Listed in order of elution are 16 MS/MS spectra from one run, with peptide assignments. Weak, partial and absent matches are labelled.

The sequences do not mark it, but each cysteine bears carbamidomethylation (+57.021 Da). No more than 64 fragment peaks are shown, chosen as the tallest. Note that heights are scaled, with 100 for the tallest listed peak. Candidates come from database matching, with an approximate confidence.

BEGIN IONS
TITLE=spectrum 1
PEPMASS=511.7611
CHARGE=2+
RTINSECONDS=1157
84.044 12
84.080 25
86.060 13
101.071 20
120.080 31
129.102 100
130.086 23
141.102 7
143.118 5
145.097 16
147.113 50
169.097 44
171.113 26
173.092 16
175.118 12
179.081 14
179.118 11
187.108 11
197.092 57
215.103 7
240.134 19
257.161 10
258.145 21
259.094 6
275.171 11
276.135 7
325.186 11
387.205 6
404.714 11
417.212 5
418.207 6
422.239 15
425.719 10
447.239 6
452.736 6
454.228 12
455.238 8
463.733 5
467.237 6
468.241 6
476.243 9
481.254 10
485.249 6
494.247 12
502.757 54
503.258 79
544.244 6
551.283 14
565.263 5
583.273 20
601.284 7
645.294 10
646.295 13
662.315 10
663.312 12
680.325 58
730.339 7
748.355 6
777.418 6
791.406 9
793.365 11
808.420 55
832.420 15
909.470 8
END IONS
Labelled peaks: immonium E-H2O at 84.04 | immonium K-NH3 at 84.08 | a1 at 86.06 | immonium Q at 101.07 | immonium F at 120.08 | y1-H2O at 129.10 | y1-NH3 at 130.09 | y1 at 147.11 | a2 at 187.11 | b2-H2O at 197.09 | b2 at 215.10 | y2-H2O at 257.16 | y2-NH3 at 258.15 | EE internal at 259.09 | y2 at 275.17 | FQ internal at 276.14 | b3-H2O at 325.19 | y6^2 at 404.71 | y3 at 422.24 | b4-H2O at 454.23 | y7^2 at 455.24 | parent-H2O^2 at 502.76 | y4 at 551.28 | b5-H2O at 583.27 | b5 at 601.28 | y5-H2O at 662.32 | y5 at 680.33 | b6-H2O at 730.34 | b6 at 748.36 | y6 at 808.42 | y7 at 909.47
What it could be:
  [+42.0106]-ATKEEFQK, 90%
Error: -0.4 ppm
Backbone bonds with an ion: 7 of 7
Precursor neutral mass: 1021.508 Da
Stretches of unproven order: none

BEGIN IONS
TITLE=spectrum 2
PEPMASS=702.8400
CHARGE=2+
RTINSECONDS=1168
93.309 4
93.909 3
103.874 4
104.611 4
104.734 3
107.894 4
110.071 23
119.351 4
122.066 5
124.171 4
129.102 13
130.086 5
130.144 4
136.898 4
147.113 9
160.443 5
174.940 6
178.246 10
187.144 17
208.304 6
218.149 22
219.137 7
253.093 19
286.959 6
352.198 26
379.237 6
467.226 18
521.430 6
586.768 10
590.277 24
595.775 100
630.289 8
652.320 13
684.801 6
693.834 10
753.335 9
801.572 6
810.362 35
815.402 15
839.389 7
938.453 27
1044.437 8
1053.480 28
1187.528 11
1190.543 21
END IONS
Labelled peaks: none made
What it could be: no peptide assigned
Precursor neutral mass: 1403.665 Da

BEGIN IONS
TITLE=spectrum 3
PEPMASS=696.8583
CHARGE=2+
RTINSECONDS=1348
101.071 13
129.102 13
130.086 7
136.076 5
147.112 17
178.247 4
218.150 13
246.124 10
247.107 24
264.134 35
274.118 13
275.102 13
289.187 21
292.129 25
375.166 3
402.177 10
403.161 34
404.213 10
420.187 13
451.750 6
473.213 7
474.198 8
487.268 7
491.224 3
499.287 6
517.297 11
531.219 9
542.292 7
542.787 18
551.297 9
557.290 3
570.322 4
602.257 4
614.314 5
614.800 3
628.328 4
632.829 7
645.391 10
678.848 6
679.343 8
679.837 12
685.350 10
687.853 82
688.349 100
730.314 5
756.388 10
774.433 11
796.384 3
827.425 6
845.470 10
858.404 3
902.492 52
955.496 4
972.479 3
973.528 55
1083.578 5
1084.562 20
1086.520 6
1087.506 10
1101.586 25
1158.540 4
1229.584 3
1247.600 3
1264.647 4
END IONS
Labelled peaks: a1 at 101.07 | y1-H2O at 129.10 | y1-NH3 at 130.09 | immonium Y at 136.08 | y1 at 147.11 | y2 at 218.15 | a2 at 264.13 | b2-H2O at 274.12 | b2-NH3 at 275.10 | y3 at 289.19 | b2 at 292.13 | b3-H2O at 402.18 | b3-NH3 at 403.16 | y4 at 404.21 | b3 at 420.19 | y9^2 at 451.75 | b4-H2O at 473.21 | b4-NH3 at 474.20 | y10^2 at 487.27 | b4 at 491.22 | y5 at 517.30 | b5-NH3 at 531.22 | y11-H2O^2 at 542.29 | y11-NH3^2 at 542.79 | y11^2 at 551.30 | b6-NH3 at 602.26 | b12-H2O^2 at 614.80 | y12^2 at 632.83 | y6 at 645.39 | parent-H2O^2 at 687.85 | parent-NH3^2 at 688.35 | b7-H2O at 730.31 | y7 at 774.43 | y8 at 845.47 | b8-H2O at 858.40 | y9 at 902.49 | b9-NH3 at 972.48 | y10 at 973.53 | y11-H2O at 1083.58 | y11-NH3 at 1084.56 | b10-H2O at 1086.52 | b10-NH3 at 1087.51 | y11 at 1101.59 | b11-NH3 at 1158.54 | b12-NH3 at 1229.58 | y12 at 1264.65
What it could be:
  QYQAGAEKLN[+0.9840]AAK, 99%
Error: -1.8 ppm
Backbone bonds with an ion: 12 of 12
Precursor neutral mass: 1391.702 Da
Stretches of unproven order: none

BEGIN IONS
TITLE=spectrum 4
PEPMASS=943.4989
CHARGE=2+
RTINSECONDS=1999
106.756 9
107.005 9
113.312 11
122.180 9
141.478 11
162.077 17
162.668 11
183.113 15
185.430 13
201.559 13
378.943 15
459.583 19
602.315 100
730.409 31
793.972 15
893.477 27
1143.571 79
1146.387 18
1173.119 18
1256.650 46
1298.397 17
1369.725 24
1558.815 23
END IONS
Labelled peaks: b2-H2O at 183.11 | y5 at 602.32 | y6 at 730.41 | y7 at 893.48 | y9 at 1143.57 | y10 at 1256.65 | y11 at 1369.73
What it could be:
  VTQSTILSYYKPTQEK, 90%
Error: -0.0 ppm
Backbone bonds with an ion: 6 of 15
Precursor neutral mass: 1884.983 Da
Peptide ends: one end was not made by the enzyme
Stretches of unproven order: V1-T5, S8-Y9, P12-K16

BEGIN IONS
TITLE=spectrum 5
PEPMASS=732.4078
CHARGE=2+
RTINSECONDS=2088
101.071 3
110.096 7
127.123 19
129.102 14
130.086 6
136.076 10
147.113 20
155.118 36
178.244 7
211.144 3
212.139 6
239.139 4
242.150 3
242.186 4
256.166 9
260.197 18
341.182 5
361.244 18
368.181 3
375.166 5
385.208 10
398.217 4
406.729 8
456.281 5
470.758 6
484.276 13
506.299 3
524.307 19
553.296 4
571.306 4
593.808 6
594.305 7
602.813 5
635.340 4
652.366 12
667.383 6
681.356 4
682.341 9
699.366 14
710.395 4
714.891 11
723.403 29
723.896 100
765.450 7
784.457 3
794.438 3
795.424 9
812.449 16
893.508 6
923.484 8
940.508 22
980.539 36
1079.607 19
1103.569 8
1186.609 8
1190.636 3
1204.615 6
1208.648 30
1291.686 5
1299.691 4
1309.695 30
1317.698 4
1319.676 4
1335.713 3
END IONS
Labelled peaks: immonium Q at 101.07 | a1 at 127.12 | y1-H2O at 129.10 | y1-NH3 at 130.09 | immonium Y at 136.08 | y1 at 147.11 | b1 at 155.12 | b2-NH3 at 239.14 | QL internal at 242.15 | y2-H2O at 242.19 | b2 at 256.17 | y2 at 260.20 | b6-H2O^2 at 341.18 | y3 at 361.24 | b3-NH3 at 368.18 | b3 at 385.21 | b7-NH3^2 at 398.22 | b7^2 at 406.73 | a4 at 456.28 | b8^2 at 470.76 | b4 at 484.28 | y4-H2O at 506.30 | y4 at 524.31 | b5-H2O at 553.30 | b5 at 571.31 | b10-H2O^2 at 593.81 | b10-NH3^2 at 594.31 | b10^2 at 602.81 | y5-NH3 at 635.34 | y5 at 652.37 | b6-H2O at 681.36 | b6-NH3 at 682.34 | b6 at 699.37 | parent-H2O^2 at 723.40 | parent-NH3^2 at 723.90 | y6 at 765.45 | a7 at 784.46 | b7-H2O at 794.44 | b7-NH3 at 795.42 | b7 at 812.45 | y7 at 893.51 | b8-NH3 at 923.48 | b8 at 940.51 | y8 at 980.54 | y9 at 1079.61 | b9 at 1103.57 | b10-H2O at 1186.61 | y10-H2O at 1190.64 | b10 at 1204.62 | y10 at 1208.65 | y11-H2O at 1291.69 | b11-H2O at 1299.69 | y11 at 1309.70 | b11 at 1317.70
What it could be:
  [+26.0157]-KTEVSQLQYTLK, 90%
Error: -1.4 ppm
Backbone bonds with an ion: 11 of 11
Precursor neutral mass: 1462.801 Da
Stretches of unproven order: none

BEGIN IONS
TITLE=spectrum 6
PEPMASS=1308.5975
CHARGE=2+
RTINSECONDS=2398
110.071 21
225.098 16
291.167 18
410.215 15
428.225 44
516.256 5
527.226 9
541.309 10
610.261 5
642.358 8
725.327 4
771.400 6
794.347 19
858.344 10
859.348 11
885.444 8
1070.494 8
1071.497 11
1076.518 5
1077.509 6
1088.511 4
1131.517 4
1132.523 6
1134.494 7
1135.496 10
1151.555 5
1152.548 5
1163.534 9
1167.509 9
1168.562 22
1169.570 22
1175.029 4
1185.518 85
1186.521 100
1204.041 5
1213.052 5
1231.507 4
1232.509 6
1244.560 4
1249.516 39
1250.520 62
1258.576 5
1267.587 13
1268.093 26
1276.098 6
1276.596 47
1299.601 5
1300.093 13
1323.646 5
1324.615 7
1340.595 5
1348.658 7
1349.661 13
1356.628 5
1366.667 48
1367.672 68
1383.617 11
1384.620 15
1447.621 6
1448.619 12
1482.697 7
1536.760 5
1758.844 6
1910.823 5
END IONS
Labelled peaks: immonium H at 110.07 | y3 at 291.17 | y4-H2O at 410.22 | y4 at 428.23 | b4-CH4SO at 516.26 | PWNE internal at 527.23 | y5 at 541.31 | y6 at 642.36 | PTPWNE internal at 725.33 | y7 at 771.40 | b6-CH4SO at 794.35 | b6 at 858.34 | b6 iso1 at 859.35 | y8 at 885.44 | b8-CH4SO at 1070.49 | b8-CH4SO iso1 at 1071.50 | b8 at 1134.49 | b8 iso1 at 1135.50 | y10-NH3 at 1151.56 | b9-CH4SO at 1185.52 | b9-CH4SO iso1 at 1186.52 | b9-H2O at 1231.51 | b9-H2O iso1 at 1232.51 | b9 at 1249.52 | b9 iso1 at 1250.52 | parent-CH4SO^2 at 1276.10 | parent-CH4SO^2 iso1 at 1276.60 | y12-H2O at 1348.66 | y12-NH3 at 1349.66 | y12 at 1366.67 | y12 iso1 at 1367.67 | b11-CH4SO at 1383.62 | b11-CH4SO iso1 at 1384.62 | b11 at 1447.62 | b11 iso1 at 1448.62
What it could be:
  EFM[+15.9949]RYDYIDPTPWNETIHSGK as its M+1 isotope, 99%
Backbone bonds with an ion: 10 of 20
Precursor neutral mass: 2615.180 Da (M+1 peak)
Stretches of unproven order: E1-D6, Y7-I8, P10-T11, P12-W13, S19-K21

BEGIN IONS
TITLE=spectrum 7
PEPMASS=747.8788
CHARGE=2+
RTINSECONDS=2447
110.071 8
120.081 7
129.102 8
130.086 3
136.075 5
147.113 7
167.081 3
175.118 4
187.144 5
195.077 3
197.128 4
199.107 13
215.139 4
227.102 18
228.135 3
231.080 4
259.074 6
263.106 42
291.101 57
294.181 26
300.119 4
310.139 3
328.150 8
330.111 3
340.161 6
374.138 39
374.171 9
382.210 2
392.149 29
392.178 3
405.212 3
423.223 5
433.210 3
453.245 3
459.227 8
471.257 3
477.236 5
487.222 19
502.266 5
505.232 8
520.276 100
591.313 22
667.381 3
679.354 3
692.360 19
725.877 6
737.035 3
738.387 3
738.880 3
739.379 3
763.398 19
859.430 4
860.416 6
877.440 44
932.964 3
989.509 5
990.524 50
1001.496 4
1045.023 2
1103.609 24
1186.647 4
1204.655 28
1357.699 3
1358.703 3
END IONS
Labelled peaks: immonium F at 120.08 | y1-H2O at 129.10 | y1-NH3 at 130.09 | y1 at 147.11 | TI-CO internal at 187.14 | TI-H2O internal at 197.13 | TI internal at 215.14 | b2-CH4SO at 227.10 | IN internal at 228.14 | a2 at 263.11 | b2 at 291.10 | y2 at 294.18 | b3-CH4SO at 328.15 | b3-H2O at 374.14 | PEF internal at 374.17 | b3 at 392.15 | y3-H2O at 405.21 | y3 at 423.22 | a4 at 477.24 | b4-H2O at 487.22 | y4-H2O at 502.27 | b4 at 505.23 | y4 at 520.28 | y5 at 591.31 | y6 at 692.36 | parent-H2O^2 at 738.88 | parent-H2O^2 iso1 at 739.38 | y7 at 763.40 | y8-H2O at 859.43 | y8-NH3 at 860.42 | y8 at 877.44 | y9 at 990.52 | y10 at 1103.61 | y11-H2O at 1186.65 | y11 at 1204.66
What it could be:
  M[+15.9949]E[+14.0157]TIINATAPEFK, 90%
Error: -0.4 ppm
Backbone bonds with an ion: 11 of 12
Precursor neutral mass: 1493.743 Da
Stretches of unproven order: M1-E2

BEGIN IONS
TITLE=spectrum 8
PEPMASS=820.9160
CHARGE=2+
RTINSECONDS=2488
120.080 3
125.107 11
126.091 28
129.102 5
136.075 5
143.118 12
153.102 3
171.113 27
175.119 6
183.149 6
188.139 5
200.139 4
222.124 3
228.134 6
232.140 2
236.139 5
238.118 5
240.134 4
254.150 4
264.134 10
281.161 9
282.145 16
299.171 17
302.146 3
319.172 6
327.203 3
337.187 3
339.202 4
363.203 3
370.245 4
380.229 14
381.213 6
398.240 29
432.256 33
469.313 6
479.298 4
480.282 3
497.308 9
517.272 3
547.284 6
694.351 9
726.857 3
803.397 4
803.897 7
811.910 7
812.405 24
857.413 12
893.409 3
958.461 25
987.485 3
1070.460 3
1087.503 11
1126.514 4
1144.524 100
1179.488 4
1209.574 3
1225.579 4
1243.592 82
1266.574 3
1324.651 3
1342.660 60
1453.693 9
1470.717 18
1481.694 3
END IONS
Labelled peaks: immonium F at 120.08 | immonium Y at 136.08 | a1 at 143.12 | b1 at 171.11 | y1 at 175.12 | QV-CO internal at 200.14 | QV internal at 228.13 | y2 at 232.14 | b2-H2O at 281.16 | b2-NH3 at 282.15 | b2 at 299.17 | y3-NH3 at 302.15 | y3 at 319.17 | QVV internal at 327.20 | a3 at 370.25 | b3-H2O at 380.23 | b3-NH3 at 381.21 | b3 at 398.24 | y4 at 432.26 | a4 at 469.31 | b4-H2O at 479.30 | b4-NH3 at 480.28 | b4 at 497.31 | y5 at 547.28 | y6 at 694.35 | y13-H2O^2 at 726.86 | parent-H2O^2 at 811.91 | parent-NH3^2 at 812.41 | y7 at 857.41 | y8 at 958.46 | y9 at 1087.50 | y10-H2O at 1126.51 | y10 at 1144.52 | b10 at 1209.57 | y11-H2O at 1225.58 | y11 at 1243.59 | y12-H2O at 1324.65 | y12 at 1342.66 | y13-NH3 at 1453.69 | y13 at 1470.72
What it could be:
  [+42.0106]-KQVVGETYFDLSGR, 90%
Error: -1.9 ppm
Backbone bonds with an ion: 13 of 13
Precursor neutral mass: 1639.817 Da
Stretches of unproven order: none

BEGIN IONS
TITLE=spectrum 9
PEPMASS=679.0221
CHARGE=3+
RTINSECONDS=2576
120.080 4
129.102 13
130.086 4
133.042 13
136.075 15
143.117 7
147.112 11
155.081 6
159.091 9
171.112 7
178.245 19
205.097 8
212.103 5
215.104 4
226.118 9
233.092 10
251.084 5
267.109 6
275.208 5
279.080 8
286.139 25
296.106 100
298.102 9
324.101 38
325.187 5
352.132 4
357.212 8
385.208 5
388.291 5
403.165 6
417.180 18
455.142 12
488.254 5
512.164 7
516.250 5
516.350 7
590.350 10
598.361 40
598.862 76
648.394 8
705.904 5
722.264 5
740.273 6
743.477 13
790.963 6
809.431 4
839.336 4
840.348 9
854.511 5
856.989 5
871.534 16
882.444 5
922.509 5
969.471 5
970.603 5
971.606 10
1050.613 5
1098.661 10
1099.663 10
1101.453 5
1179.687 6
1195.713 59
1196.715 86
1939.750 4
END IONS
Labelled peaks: y1-H2O at 129.10 | y1-NH3 at 130.09 | a1 at 133.04 | immonium Y at 136.08 | GI-CO internal at 143.12 | y1 at 147.11 | PG internal at 155.08 | GI internal at 171.11 | DV internal at 215.10 | PGA internal at 226.12 | y2 at 275.21 | GID internal at 286.14 | a2 at 296.11 | b2 at 324.10 | VPGA internal at 325.19 | YMG internal at 352.13 | GIDV internal at 385.21 | y3 at 388.29 | MGID internal at 417.18 | b3 at 455.14 | b4 at 512.16 | y4 at 516.35 | y11^2 at 598.36 | y11^2 iso1 at 598.86 | b6-H2O at 722.26 | b6 at 740.27 | y6 at 743.48 | b7 at 839.34 | y7-NH3 at 854.51 | y7 at 871.53 | y8 at 970.60 | y8 iso1 at 971.61 | y10 at 1098.66 | y10 iso1 at 1099.66 | y11 at 1195.71 | y11 iso1 at 1196.72
What it could be:
  CYMGIDVPGAVQNIQLKK as its M+1 isotope, 99%
Backbone bonds with an ion: 13 of 17
Precursor neutral mass: 2034.044 Da (M+1 peak)
Stretches of unproven order: C1-Y2, I5-D6, G9-A10, N13-I14

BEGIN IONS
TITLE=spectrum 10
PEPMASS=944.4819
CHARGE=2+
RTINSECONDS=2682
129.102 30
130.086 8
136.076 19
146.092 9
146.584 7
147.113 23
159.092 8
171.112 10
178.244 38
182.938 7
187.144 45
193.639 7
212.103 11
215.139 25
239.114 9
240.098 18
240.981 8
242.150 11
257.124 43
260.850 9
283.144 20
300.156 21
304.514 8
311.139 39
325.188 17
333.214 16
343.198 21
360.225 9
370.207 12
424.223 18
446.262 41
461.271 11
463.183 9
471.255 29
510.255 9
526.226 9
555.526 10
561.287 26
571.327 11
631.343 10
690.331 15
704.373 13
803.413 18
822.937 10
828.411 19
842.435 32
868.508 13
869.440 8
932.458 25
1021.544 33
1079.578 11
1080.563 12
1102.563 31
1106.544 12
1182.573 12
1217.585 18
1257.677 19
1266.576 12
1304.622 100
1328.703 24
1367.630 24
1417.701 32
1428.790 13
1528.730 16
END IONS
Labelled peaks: y1-H2O at 129.10 | y1-NH3 at 130.09 | y1 at 147.11 | GI internal at 171.11 | a2 at 187.14 | b2 at 215.14 | LQ internal at 242.15 | QQ internal at 257.12 | GIE internal at 300.16 | b3-H2O at 325.19 | b3 at 343.20 | LQQ internal at 370.21 | y4 at 446.26 | b4 at 471.26 | y5 at 561.29 | y6 at 690.33 | y7 at 803.41 | y15-H2O^2 at 828.41 | y8 at 932.46 | y10 at 1102.56 | y11 at 1217.59 | y12 at 1304.62 | y13 at 1417.70 | y14-NH3 at 1528.73
What it could be:
  TLQQISDGIELEDGEIK, 99%
Error: +1.0 ppm
Backbone bonds with an ion: 12 of 16
Precursor neutral mass: 1886.949 Da
Peptide ends: one end was not made by the enzyme
Stretches of unproven order: T1-L2, G8-I9, G14-I16

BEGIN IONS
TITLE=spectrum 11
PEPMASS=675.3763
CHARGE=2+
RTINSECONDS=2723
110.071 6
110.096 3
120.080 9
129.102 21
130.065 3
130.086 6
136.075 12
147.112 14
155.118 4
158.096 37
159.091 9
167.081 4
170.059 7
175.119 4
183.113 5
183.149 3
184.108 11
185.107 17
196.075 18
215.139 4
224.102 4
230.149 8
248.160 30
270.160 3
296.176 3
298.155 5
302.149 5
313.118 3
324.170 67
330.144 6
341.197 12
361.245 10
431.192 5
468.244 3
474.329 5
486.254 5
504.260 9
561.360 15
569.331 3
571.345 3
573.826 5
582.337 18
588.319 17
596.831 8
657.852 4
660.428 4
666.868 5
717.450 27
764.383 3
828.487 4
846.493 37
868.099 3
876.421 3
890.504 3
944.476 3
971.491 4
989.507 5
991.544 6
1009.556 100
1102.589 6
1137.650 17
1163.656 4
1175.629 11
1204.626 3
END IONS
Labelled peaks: y1-H2O at 129.10 | y1-NH3 at 130.09 | immonium Y at 136.08 | y1 at 147.11 | immonium W at 159.09 | a1 at 185.11 | LT internal at 215.14 | y2-H2O at 230.15 | y2 at 248.16 | b2-NH3 at 324.17 | b2 at 341.20 | y3 at 361.25 | y4 at 474.33 | b3-H2O at 486.25 | b3 at 504.26 | y5 at 561.36 | y10^2 at 569.33 | y6 at 660.43 | parent-NH3^2 at 666.87 | y7 at 717.45 | y8-H2O at 828.49 | y8 at 846.49 | b7 at 876.42 | b8-H2O at 971.49 | b8 at 989.51 | y9-H2O at 991.54 | y9 at 1009.56 | b9 at 1102.59 | y10 at 1137.65
What it could be:
  [+26.0157]-WKYEGVSLLTK, 70%
  another sequence or form, 30%
Precursor neutral mass: 1348.738 Da

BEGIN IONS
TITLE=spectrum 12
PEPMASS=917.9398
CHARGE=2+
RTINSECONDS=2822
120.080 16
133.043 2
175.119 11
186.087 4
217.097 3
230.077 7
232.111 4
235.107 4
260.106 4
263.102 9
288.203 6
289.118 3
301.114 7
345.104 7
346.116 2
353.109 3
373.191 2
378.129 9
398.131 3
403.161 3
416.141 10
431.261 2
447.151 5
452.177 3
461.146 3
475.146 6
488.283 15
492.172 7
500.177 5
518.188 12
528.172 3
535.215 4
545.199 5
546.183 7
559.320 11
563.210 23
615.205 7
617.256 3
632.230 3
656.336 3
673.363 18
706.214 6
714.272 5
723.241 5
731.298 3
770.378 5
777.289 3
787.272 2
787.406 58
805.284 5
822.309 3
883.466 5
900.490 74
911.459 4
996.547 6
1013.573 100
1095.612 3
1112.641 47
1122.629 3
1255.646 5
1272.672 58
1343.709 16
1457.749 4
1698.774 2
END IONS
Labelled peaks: immonium F at 120.08 | immonium C(cam) at 133.04 | y1 at 175.12 | NA internal at 186.09 | DN internal at 230.08 | CV-CO internal at 232.11 | a2 at 235.11 | CV internal at 260.11 | b2 at 263.10 | y2 at 288.20 | DNA internal at 301.11 | DDN internal at 345.10 | NAC internal at 346.12 | CVL internal at 373.19 | b3 at 378.13 | DDNA internal at 416.14 | y3 at 431.26 | DNAC internal at 461.15 | b4-NH3 at 475.15 | y4 at 488.28 | b4 at 492.17 | a5 at 535.22 | b5-H2O at 545.20 | b5-NH3 at 546.18 | y5 at 559.32 | b5 at 563.21 | y6-NH3 at 656.34 | y6 at 673.36 | b6-NH3 at 706.21 | b6 at 723.24 | y7-NH3 at 770.38 | y7 at 787.41 | b7-NH3 at 805.28 | b7 at 822.31 | y8-NH3 at 883.47 | y8 at 900.49 | y9-NH3 at 996.55 | y9 at 1013.57 | y10-NH3 at 1095.61 | y10 at 1112.64 | y11-NH3 at 1255.65 | y11 at 1272.67 | y12 at 1343.71 | y13 at 1457.75
What it could be:
  FDDNACVLLNNAGE[+14.0157]LR, 90%
Error: -1.6 ppm
Backbone bonds with an ion: 14 of 15
Precursor neutral mass: 1833.865 Da
Stretches of unproven order: F1-D2

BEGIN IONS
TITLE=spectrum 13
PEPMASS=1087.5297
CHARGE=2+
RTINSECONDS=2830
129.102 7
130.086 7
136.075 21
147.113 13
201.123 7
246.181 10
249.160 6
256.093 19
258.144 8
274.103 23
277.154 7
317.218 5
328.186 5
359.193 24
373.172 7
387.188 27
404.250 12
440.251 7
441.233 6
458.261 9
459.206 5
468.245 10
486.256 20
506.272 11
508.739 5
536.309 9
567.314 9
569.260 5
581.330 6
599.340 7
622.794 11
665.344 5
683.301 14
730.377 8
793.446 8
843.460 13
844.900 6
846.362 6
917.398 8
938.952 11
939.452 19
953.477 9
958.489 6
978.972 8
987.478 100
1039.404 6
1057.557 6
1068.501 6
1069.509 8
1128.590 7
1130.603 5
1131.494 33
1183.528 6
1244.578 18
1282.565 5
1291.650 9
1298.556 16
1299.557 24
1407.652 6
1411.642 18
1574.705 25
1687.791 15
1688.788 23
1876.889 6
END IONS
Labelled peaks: y1-H2O at 129.10 | y1-NH3 at 130.09 | immonium Y at 136.08 | y1 at 147.11 | b2 at 201.12 | y2 at 246.18 | SAV internal at 258.14 | y3 at 317.22 | VDI internal at 328.19 | y4 at 404.25 | y5 at 567.31 | y6 at 730.38 | y7 at 843.46 | y18^2 at 938.95 | y18^2 iso1 at 939.45 | y8 at 958.49 | y19-NH3^2 at 978.97 | y19^2 at 987.48 | y9 at 1057.56 | y10 at 1128.59 | y11 at 1291.65 | y18 at 1876.89
What it could be:
  VTPPGGGTTDYAVDIYYSAVK, 99%
Error: -6.0 ppm
Backbone bonds with an ion: 13 of 20
Precursor neutral mass: 2173.045 Da
Peptide ends: one end was not made by the enzyme
Stretches of unproven order: V1-T2, P4-D10
Looks chimeric with: GTDIVLYIDDDCKEFLEK [z=2] - b3 at 274.10 | b4 at 387.19 | b5 at 486.26 | y4 at 536.31 | b6 at 599.34 | y6 at 793.45 | y7 at 953.48 | y8 at 1068.50 | y9 at 1183.53 | y10 at 1298.56 | y11 at 1411.64 | y12 at 1574.71 | y13 at 1687.79

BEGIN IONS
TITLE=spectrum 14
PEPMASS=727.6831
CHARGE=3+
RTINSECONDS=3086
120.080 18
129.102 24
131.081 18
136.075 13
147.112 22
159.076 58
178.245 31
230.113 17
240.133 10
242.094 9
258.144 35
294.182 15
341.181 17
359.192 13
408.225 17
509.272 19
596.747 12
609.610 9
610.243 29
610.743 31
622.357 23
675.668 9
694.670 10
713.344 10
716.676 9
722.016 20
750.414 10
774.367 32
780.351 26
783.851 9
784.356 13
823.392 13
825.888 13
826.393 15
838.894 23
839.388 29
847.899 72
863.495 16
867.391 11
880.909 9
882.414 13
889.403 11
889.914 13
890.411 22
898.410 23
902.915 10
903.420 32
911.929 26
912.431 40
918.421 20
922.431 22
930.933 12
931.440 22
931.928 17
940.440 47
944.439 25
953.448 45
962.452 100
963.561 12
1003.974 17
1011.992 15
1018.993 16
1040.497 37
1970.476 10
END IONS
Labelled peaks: immonium F at 120.08 | y1-H2O at 129.10 | a2 at 131.08 | y1 at 147.11 | b2 at 159.08 | TQ internal at 230.11 | b3-H2O at 240.13 | b3 at 258.14 | y2 at 294.18 | b4-H2O at 341.18 | b4 at 359.19 | y3 at 408.23 | y4 at 509.27 | y5 at 622.36 | parent-NH3^3 at 722.02 | y6 at 750.41 | y13^2 at 774.37 | y14-H2O^2 at 838.89 | y14-NH3^2 at 839.39 | y14^2 at 847.90 | y7 at 863.50 | y15-H2O^2 at 902.92 | y15-NH3^2 at 903.42 | y15^2 at 911.93 | y15^2 iso1 at 912.43 | y16-H2O^2 at 953.45 | y16^2 at 962.45 | y17^2 at 1011.99 | y18^2 at 1040.50
What it could be:
  TGVTQFTSTEEVLQLTNFK and a calcium ion in place of two protons (+37.947 Da), position not fixed by the fragments, 90%
Precursor neutral mass: 2180.027 Da

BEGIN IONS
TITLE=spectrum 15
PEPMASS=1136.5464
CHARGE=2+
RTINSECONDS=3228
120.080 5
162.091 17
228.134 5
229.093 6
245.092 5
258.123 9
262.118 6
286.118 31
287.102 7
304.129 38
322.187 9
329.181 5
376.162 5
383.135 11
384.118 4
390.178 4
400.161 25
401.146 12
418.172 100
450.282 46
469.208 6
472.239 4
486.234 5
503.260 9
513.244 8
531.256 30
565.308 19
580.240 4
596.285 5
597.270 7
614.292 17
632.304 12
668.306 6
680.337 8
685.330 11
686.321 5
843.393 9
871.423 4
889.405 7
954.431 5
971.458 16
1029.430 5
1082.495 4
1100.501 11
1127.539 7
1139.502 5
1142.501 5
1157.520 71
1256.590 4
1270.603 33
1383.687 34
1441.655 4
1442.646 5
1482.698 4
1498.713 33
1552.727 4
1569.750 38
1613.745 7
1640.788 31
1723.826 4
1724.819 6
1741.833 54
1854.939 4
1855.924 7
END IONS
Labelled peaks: immonium F at 120.08 | a1 at 162.09 | NI internal at 228.13 | NN internal at 229.09 | b2-H2O at 286.12 | b2-NH3 at 287.10 | b2 at 304.13 | NIT internal at 329.18 | a3 at 390.18 | b3-H2O at 400.16 | b3-NH3 at 401.15 | b3 at 418.17 | y3 at 450.28 | a4 at 503.26 | b4-H2O at 513.24 | b4 at 531.26 | y4 at 565.31 | b5-H2O at 614.29 | b5 at 632.30 | y5 at 680.34 | b6-H2O at 685.33 | y6 at 843.39 | y15^2 at 871.42 | b8 at 889.41 | y7-NH3 at 954.43 | y7 at 971.46 | y8-H2O at 1082.50 | y8 at 1100.50 | parent-H2O^2 at 1127.54 | y9-H2O at 1139.50 | y9 at 1157.52 | y10 at 1270.60 | y11 at 1383.69 | y12 at 1498.71 | y13-NH3 at 1552.73 | y13 at 1569.75 | y14 at 1640.79 | y15-H2O at 1723.83 | y15-NH3 at 1724.82 | y15 at 1741.83
What it could be:
  [+42.0106]-FNNITAADLLGEQYDDFRK, 65%
  another sequence or form, 35%
Precursor neutral mass: 2271.078 Da

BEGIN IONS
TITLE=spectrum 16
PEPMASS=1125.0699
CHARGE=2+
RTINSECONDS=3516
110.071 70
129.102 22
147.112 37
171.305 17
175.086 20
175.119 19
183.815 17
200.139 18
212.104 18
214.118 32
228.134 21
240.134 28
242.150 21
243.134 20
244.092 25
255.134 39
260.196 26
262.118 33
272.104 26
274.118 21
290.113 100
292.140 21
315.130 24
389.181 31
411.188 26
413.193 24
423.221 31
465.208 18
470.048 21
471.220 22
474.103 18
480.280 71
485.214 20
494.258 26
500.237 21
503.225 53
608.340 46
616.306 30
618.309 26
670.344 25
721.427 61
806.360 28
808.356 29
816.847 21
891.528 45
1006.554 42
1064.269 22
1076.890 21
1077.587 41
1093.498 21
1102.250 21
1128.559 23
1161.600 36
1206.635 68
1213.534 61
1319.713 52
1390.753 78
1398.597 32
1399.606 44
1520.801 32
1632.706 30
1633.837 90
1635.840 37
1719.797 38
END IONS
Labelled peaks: y1-H2O at 129.10 | y1 at 147.11 | NI-CO internal at 200.14 | VN internal at 214.12 | NI internal at 228.13 | IQ internal at 242.15 | LE internal at 243.13 | NE internal at 244.09 | y2 at 260.20 | a2 at 262.12 | b2-H2O at 272.10 | b2 at 290.11 | NEA internal at 315.13 | b3 at 389.18 | NINE internal at 471.22 | y4 at 480.28 | b4-H2O at 485.21 | b4 at 503.23 | y5 at 608.34 | b5 at 616.31 | y6 at 721.43 | y8 at 891.53 | y9 at 1006.55 | y10 at 1077.59 | y11 at 1206.64 | y12 at 1319.71 | y13 at 1390.75 | y15 at 1633.84
What it could be:
  SW[+15.9949]VNINEALEADAVIQGYIK, 75%
  another sequence or form, 25%
Precursor neutral mass: 2248.125 Da

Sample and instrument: organism=Prevotella intermedia ATCC 25611 = DSM 20706. Sample conditions: strain: ATCC 25611. The digest was prepared with trypsin. The measurements were made on Orbitrap Fusion Lumos.